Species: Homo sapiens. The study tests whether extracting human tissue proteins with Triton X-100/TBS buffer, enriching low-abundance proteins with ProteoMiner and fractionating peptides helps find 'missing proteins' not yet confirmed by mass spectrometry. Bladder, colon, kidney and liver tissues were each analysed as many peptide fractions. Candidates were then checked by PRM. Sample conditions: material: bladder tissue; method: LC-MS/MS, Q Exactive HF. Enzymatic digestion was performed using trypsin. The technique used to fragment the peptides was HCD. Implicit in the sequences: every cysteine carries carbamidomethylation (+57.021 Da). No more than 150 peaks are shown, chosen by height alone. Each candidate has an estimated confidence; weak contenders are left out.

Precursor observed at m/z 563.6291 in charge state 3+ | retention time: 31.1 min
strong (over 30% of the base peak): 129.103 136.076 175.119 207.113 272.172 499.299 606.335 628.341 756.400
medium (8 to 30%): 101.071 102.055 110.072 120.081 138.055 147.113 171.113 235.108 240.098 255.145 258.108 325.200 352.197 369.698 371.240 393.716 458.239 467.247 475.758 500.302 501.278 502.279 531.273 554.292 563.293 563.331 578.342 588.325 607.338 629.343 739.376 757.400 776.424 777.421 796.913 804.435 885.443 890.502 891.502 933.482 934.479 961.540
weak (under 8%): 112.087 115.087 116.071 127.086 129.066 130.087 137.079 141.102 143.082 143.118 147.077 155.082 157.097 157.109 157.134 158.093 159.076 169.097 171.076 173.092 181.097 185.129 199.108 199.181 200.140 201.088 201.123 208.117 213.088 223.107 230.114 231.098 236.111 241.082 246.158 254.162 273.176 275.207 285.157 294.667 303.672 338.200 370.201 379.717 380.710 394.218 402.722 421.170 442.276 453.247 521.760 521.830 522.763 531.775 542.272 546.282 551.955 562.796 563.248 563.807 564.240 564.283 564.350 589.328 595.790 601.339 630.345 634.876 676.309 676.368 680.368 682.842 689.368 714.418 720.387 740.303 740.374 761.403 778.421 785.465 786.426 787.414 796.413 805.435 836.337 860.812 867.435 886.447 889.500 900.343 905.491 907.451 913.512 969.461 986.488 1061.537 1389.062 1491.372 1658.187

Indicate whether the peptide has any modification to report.
No.

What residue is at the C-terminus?
Arginine (R).

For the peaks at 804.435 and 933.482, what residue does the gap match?
The gap is 129.047, which matches glutamate (E), residue mass 129.043.

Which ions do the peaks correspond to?
175.12: y1
272.17: y2
371.24: y3
442.28: y4
499.30: y5
628.34: y6
756.40: y7
885.44: y8
986.49: y9
542.27: y10 2+
682.84: y13 2+
796.41: y15 2+
169.10: b2
325.20: b3
606.34: b6
303.67: b6 2+
352.20: b7 2+
804.44: b8
402.72: b8 2+
933.48: b9
467.25: b9 2+
1061.54: b10
531.27: b10 2+
595.79: b11 2+
157.11: y1-H2O
158.09: y1-NH3
254.16: y2-H2O
255.15: y2-NH3
739.38: y7-NH3
369.70: y7-H2O 2+
867.44: y8-H2O
969.46: y9-NH3
588.33: b6-H2O
294.67: b6-H2O 2+
786.43: b8-H2O
787.41: b8-NH3
393.72: b8-H2O 2+
458.24: b9-H2O 2+
522.76: b10-NH3 2+
141.10: a2
578.34: a6
129.07: int GA
143.12: int AV-CO
171.11: int AV
181.10: int PT-H2O
199.11: int PT
213.09: int TE-H2O
230.11: int EQ-CO
231.10: int TE
240.10: int EQ-H2O
258.11: int EQ
101.07: imm. Q
102.06: imm. E
112.09: imm. R-NH3
273.18: y2 isotope
370.20: y7-H2O 2+ isotope
394.22: b8-H2O 2+ isotope
500.30: y5 isotope
531.78: b10 2+ isotope
589.33: b6-H2O isotope
607.34: b6 isotope
629.34: y6 isotope
630.35: y6 2nd isotope
740.37: y7-NH3 isotope
757.40: y7 isotope
796.91: y15 2+ isotope
805.44: b8 isotope
886.45: y8 isotope
934.48: b9 isotope

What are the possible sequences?
PARPPSPTEQEGAVPR
P(correct): 99%